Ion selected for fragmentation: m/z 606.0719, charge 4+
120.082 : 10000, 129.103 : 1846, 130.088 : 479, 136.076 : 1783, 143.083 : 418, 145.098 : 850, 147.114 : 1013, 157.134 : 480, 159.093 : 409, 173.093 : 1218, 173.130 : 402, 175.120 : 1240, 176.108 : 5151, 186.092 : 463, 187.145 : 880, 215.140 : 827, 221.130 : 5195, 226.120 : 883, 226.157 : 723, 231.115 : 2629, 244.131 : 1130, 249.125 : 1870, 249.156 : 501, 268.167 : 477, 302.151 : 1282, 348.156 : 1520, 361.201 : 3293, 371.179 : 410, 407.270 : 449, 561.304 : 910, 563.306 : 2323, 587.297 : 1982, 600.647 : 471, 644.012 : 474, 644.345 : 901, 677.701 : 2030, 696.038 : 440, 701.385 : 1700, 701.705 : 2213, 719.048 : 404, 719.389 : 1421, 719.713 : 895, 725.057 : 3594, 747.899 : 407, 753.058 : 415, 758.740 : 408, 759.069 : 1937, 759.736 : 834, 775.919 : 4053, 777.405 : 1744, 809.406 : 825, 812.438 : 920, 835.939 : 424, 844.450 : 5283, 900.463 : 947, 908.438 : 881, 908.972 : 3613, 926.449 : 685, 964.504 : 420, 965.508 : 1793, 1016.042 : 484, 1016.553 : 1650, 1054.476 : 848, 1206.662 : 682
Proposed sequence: FTAATLEHGMRPPISPKPEWR
ID confidence: 99%
PTMs: none
Theoretical neutral mass: 2420.2423 Da
Error: +6.7 ppm
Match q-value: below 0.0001
Order not shown by the fragments: G9-R11, P12-S15, P16-K17, P18-E19
Fragment annotation: 120.082 [imm(F)]; 143.083 [int AA]; 145.098 [int TA-28]; 159.093 [imm(W)]; 173.093 [int TA]; 175.120 [y1]; 187.145 [int TL-28]; 215.140 [int TL]; 221.130 [a2]; 226.120 [int TAA-18]; 226.157 [int PK]; 231.115 [b2-18]; 244.131 [int TAA]; 249.125 [b2]; 302.151 [b3-18]; 361.201 [y2]; 563.306 [y14(3+)]; 587.297 [y4]; 644.012 [y16(3+)]; 644.345 [y16(3+) M+1]; 677.701 [y17(3+)]; 701.385 [y18(3+)]; 725.057 [y19(3+)]; 758.740 [y20(3+)]; 775.919 [y13(2+)]; 812.438 [y6]; 835.939 [y14-17(2+)]; 844.450 [y14(2+)]; 900.463 [y15-17(2+)]; 908.972 [y15(2+)]; 965.508 [y16(2+)]; 1016.042 [y17(2+)]; 1206.662 [y10]

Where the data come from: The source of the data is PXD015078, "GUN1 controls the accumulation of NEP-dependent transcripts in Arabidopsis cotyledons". Biological source: Arabidopsis thaliana. Digestion: trypsin. Instrument: Q Exactive.